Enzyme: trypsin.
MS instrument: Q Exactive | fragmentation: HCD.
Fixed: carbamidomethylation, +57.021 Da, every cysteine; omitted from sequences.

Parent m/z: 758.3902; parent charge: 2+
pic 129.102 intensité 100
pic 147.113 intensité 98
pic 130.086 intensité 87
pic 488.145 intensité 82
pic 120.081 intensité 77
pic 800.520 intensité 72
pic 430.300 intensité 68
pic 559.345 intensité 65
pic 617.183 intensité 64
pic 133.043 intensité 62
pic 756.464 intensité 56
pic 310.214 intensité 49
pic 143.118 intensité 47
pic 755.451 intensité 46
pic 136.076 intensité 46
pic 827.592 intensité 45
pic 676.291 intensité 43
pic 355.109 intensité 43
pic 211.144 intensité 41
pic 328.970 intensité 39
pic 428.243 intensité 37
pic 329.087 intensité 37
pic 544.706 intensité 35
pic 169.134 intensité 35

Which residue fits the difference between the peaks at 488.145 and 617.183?
The match is glutamate (E): gap 129.038, residue mass 129.043.

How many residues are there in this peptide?
Length: 13 residues.

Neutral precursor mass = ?
The m/z less the proton mass (1.00728), all multiplied by 2, is 1514.766 Da.

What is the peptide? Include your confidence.
(-17.03)-QTCDEVLKELGIK (0.99)

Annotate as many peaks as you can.
y1-H2O+ at 129.102, y1+ at 147.113, y1-NH3+ at 130.086, b4+ at 488.145, y7+ at 800.520, y4+ at 430.300, y5+ at 559.345, b5+ at 617.183, Imm-C(cam) at 133.043, b3-H2O+ at 355.109

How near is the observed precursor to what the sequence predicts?
Theoretical m/z = 758.3898, thus error = +0.5 ppm.